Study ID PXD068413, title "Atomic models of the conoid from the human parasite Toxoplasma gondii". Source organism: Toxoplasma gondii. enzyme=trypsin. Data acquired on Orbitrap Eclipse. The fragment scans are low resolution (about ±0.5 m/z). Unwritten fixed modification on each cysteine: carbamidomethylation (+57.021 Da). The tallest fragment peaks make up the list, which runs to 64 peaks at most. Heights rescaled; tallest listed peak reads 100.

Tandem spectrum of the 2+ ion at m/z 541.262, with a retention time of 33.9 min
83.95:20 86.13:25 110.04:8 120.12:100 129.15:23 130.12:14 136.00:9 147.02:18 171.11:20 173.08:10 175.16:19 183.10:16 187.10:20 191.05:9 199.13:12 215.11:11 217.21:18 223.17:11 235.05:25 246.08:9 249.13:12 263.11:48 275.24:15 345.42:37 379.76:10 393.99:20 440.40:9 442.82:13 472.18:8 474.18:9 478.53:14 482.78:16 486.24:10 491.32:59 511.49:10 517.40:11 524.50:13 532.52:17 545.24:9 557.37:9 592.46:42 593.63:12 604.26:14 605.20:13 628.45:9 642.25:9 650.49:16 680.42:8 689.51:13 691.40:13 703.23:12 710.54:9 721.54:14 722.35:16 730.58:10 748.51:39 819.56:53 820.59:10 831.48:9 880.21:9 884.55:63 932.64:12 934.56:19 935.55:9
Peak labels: imm L/I (86.13), y(1)-H2O (129.15), y(1) (147.02), a(2) (235.05), b(2) (263.11), y(3) (275.24), y(5) (491.32), parent-H2O++ (532.52), y(6) (604.26), y(7) (691.40), y(8) (748.51), y(9) (819.56), y(9) isotope (820.59), y(10) (934.56)
Potential peptides:
  FDAGSLSEAGK, very high
Modified residues: none
Chemical formula: C46H72N12O18
Theoretical neutral mass: 1080.5088 Da
Share of listed intensity explained: 32%
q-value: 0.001
Source protein: Uncharacterized protein (TGME49_228150, S8F1C5)
Residues: 1428-1438
Measured neutral mass: 1080.509 Da